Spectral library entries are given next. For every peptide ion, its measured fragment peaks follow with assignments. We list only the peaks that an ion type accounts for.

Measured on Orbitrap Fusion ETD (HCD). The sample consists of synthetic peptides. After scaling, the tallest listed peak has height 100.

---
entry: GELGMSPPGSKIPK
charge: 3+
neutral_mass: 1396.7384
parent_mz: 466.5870
msms:
- [102.055, 6, "Imm-E"]
- [104.053, 9, "Imm-M"]
- [129.102, 12, "y1-H2O"]
- [143.118, 4, "internal-LG-CO"]
- [147.113, 5, "y1"]
- [157.097, 16, "internal-SP-CO"]
- [159.076, 42, "a2"]
- [161.074, 8, "internal-GM-CO"]
- [171.114, 6, "internal-LG"]
- [185.092, 10, "internal-SP"]
- [187.071, 45, "b2"]
- [189.069, 12, "internal-GM"]
- [191.085, 2, "internal-MS-CO"]
- [219.080, 4, "internal-MS"]
- [226.154, 6, "y2-H2O"]
- [244.166, 29, "y2"]
- [258.091, 3, "internal-GMS-H2O"]
- [276.101, 9, "internal-GMS"]
- [282.144, 2, "b3-H2O"]
- [300.154, 5, "b3"]
- [302.153, 3, "internal-LGM"]
- [354.723, 3, "y7-H2O^2"]
- [357.250, 2, "y3"]
- [363.728, 14, "y7^2"]
- [370.209, 6, "internal-PGSK"]
- [389.185, 5, "internal-LGMS"]
- [403.250, 11, "y8-H2O^2"]
- [412.255, 100, "y8^2"]
- [446.765, 9, "y9-H2O^2"]
- [455.771, 34, "y9^2"]
- [483.292, 15, "internal-PGSKI"]
- [512.288, 2, "y10-H2O^2"]
- [521.289, 4, "y10^2"]
- [540.798, 4, "y11-H2O^2"]
- [549.802, 23, "y11^2"]
- [580.345, 8, "internal-PPGSKI"]
- [606.345, 8, "y12^2"]
- [629.397, 7, "y6"]
- [708.439, 3, "y7-H2O"]
- [726.450, 46, "y7"]
- [823.504, 42, "y8"]
- [910.536, 13, "y9"]
ID confidence: near certain, 99%

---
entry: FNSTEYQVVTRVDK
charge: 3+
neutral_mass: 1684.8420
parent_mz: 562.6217
msms:
- [101.071, 3, "Imm-Q"]
- [102.055, 3, "Imm-E"]
- [120.081, 100, "Imm-F"]
- [129.102, 8, "y1-H2O"]
- [130.086, 5, "y1-NH3"]
- [136.076, 9, "Imm-Y"]
- [147.113, 10, "y1"]
- [171.076, 4, "internal-ST-H2O"]
- [189.087, 3, "internal-ST"]
- [202.083, 4, "internal-NS"]
- [231.096, 3, "internal-TE"]
- [234.123, 7, "a2"]
- [245.092, 18, "b2-NH3"]
- [262.117, 26, "b2"]
- [292.129, 7, "internal-YQ"]
- [300.119, 7, "internal-STE-H2O"]
- [318.129, 7, "internal-STE"]
- [349.149, 4, "b3"]
- [359.217, 3, "y6^2"]
- [361.207, 3, "y3"]
- [463.774, 3, "y8-H2O^2"]
- [464.269, 5, "y8-NH3^2"]
- [472.781, 5, "y8^2"]
- [490.264, 3, "internal-YQVV"]
- [517.315, 5, "y4"]
- [554.314, 19, "y9^2"]
- [556.949, 5, "prec-NH3^3"]
- [601.325, 3, "y5-NH3"]
- [609.826, 7, "y10-H2O^2"]
- [618.357, 20, "y5"]
- [618.832, 18, "y10^2"]
- [660.354, 3, "y11-H2O^2"]
- [669.357, 15, "y11^2"]
- [717.425, 33, "y6"]
- [760.891, 6, "y13-H2O^2"]
- [769.894, 26, "y13^2"]
- [816.493, 27, "y7"]
- [927.532, 4, "y8-NH3"]
- [944.553, 14, "y8"]
- [1107.615, 8, "y9"]
- [1236.664, 3, "y10"]
ID confidence: near certain, 99%